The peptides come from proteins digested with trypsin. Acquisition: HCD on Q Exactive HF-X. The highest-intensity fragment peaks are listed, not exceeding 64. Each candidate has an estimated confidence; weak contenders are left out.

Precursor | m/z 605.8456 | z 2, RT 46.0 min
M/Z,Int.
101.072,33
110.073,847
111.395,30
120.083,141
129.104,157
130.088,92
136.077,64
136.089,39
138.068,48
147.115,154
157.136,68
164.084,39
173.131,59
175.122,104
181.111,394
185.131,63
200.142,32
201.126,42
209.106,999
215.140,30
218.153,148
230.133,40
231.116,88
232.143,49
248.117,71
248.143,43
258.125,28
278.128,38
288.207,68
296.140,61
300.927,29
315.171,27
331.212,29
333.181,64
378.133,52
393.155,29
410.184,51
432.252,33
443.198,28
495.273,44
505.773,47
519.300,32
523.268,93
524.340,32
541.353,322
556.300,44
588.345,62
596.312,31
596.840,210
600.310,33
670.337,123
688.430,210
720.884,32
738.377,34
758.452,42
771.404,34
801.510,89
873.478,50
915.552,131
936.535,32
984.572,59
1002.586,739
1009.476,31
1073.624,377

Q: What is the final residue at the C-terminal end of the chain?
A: R, that is, arginine.

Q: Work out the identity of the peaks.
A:
175.122	y1 +R
232.143	y2 +G
331.212	y3 +V
541.353	y5 +PI
688.430	y6 +F
801.510	y7 +L
915.552	y8 +N
1002.586	y9 +S
1073.624	y10 +A
209.106	b2 +HA
296.140	b3 +S
410.184	b4 +N
523.268	b5 +L
670.337	b6 +F
984.572	y9-H2O
278.128	b3-H2O
393.155	b4-NH3
181.111	a2
495.273	a5
596.840	prec-H2O^2
315.171	int. SNL
110.073	immonium H
120.083	immonium F

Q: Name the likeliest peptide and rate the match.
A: HASNLFPIVGR (confidence 99%)

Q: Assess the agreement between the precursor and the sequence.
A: With a calculated m/z of 605.8382, the error comes to +12.2 ppm.